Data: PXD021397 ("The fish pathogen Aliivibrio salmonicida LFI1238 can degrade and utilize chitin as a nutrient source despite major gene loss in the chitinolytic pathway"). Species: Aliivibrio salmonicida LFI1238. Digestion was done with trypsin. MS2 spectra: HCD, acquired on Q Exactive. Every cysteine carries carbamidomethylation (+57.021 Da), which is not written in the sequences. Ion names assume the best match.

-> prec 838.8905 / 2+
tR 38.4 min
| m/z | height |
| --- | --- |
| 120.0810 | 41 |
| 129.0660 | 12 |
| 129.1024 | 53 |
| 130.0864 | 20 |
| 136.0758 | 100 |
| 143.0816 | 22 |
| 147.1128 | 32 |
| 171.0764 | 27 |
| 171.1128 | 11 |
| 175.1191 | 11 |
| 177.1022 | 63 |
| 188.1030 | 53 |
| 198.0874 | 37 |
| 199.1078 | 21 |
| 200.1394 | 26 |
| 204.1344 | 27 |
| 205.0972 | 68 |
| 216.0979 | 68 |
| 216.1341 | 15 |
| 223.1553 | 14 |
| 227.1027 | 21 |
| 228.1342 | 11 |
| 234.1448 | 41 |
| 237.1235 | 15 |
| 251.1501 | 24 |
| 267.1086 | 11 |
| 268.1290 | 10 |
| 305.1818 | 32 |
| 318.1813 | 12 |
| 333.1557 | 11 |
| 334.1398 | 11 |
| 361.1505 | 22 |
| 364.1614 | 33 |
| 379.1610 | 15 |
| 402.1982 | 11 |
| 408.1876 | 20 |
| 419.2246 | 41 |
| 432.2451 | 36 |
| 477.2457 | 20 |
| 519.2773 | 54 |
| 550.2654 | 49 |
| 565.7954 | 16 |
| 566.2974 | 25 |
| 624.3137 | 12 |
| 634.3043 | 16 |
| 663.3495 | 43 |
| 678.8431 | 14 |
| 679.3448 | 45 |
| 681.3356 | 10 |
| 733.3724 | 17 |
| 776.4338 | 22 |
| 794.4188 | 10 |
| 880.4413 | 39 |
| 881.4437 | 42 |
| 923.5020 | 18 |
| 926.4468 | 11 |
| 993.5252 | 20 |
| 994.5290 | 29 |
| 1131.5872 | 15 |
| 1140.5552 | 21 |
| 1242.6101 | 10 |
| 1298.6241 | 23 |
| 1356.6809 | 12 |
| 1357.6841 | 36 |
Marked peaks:
147.1128: y1 +K
204.1344: y2 +G
305.1818: y3 +T
419.2246: y4 +N
550.2654: y5 +M
663.3495: y6 +L
776.4338: y7 +L
923.5020: y8 +F
1140.5552: y10 +GC
1298.6241: y12 +GT
216.0979: b2 +NT
379.1610: b3 +Y
129.1024: y1-H2O
130.0864: y1-NH3
402.1982: y4-NH3
198.0874: b2-H2O
361.1505: b3-H2O
188.1030: a2
120.0810: imm(F)
136.0758: imm(Y)
What it could be:
  NTYGTGCFLLMNTGK [high, 99%]
Mods: only the fixed ones
Molecular formula: C72H113N19O23S2
Monoisotopic mass: 1675.7698 Da
Backbone bonds with an ion: 11 of 14
Precursor neutral mass: 1675.766 Da
Likely co-fragmented peptide: GFLPEHLFVDSPTSK, 2+, precursor 837.43. Ions: b2 205.0972, y2 234.1448, b3 318.1813, y4 432.2451, y5 519.2773, y6 634.3043, b6 681.3356, y7 733.3724, b7 794.4188, y8 880.4413, y9 993.5252, b11 1242.6101, y12 1356.6809